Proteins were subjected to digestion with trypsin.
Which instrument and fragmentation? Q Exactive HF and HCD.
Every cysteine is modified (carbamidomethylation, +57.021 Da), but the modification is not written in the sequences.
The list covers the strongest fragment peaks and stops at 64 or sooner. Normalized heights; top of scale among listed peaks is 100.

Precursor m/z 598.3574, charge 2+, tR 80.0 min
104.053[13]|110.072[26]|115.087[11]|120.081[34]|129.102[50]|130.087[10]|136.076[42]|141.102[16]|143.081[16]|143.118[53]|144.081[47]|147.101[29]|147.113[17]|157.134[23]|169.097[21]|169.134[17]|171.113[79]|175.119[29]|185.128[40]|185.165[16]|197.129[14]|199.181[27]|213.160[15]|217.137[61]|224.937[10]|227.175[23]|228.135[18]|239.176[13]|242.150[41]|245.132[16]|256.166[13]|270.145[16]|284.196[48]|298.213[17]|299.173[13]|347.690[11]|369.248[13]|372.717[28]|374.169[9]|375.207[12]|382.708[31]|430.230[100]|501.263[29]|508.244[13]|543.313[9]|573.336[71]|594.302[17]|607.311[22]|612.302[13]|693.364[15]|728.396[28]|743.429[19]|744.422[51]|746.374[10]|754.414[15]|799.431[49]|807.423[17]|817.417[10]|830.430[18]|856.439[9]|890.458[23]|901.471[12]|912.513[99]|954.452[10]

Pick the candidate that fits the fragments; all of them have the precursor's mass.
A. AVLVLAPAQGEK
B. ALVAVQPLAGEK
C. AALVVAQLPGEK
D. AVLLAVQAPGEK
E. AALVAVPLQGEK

It is D, AVLLAVQAPGEK.

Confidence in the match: 0.99
Labelled peaks: 129.102 = y1-H2O; 130.087 = y1-NH3; 143.118 = a2; 147.113 = y1; 171.113 = b2; 284.196 = b3; 298.213 = int(LLA); 299.173 = int(AVQ); 430.230 = y4; 501.263 = y5; 612.302 = y6-NH3; 728.396 = y7; 799.431 = y8; 912.513 = y9